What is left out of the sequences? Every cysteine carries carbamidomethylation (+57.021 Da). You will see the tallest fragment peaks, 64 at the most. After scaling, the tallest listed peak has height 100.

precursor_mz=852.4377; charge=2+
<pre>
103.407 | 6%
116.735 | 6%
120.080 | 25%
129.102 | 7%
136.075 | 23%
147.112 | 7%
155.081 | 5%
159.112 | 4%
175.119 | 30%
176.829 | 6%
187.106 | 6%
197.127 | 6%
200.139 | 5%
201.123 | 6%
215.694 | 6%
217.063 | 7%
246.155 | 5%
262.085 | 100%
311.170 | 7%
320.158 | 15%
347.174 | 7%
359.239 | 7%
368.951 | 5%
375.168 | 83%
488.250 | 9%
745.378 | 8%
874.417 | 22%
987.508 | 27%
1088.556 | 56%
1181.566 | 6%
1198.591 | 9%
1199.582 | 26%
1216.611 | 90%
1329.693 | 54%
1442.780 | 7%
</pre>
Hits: {"M[+15.9949]NLIQTLEQEEIAR": "99%"}
Modifications: oxidation on M1; Chemical formula: C71H122N20O26S; Calculated monoisotopic mass: 1702.8560 Da; Share of listed intensity explained: 61%; Backbone bonds with an ion: 10 of 13; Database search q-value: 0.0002; Precursor neutral mass: 1702.861 Da; Order not fixed by the main ion series: M1-N2, Q9-E11
Fragment matches: 175.119 y1, 246.155 y2, 359.239 y3, 745.378 y6, 874.417 y7, 987.508 y8, 1088.556 y9, 1329.693 y11, 1442.780 y12, 262.085 b2, 375.168 b3, 488.250 b4, 311.170 b3-CH4SO, 347.174 a3

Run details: Proteins were cut into peptides with trypsin. The instrument in this experiment was Q Exactive HF.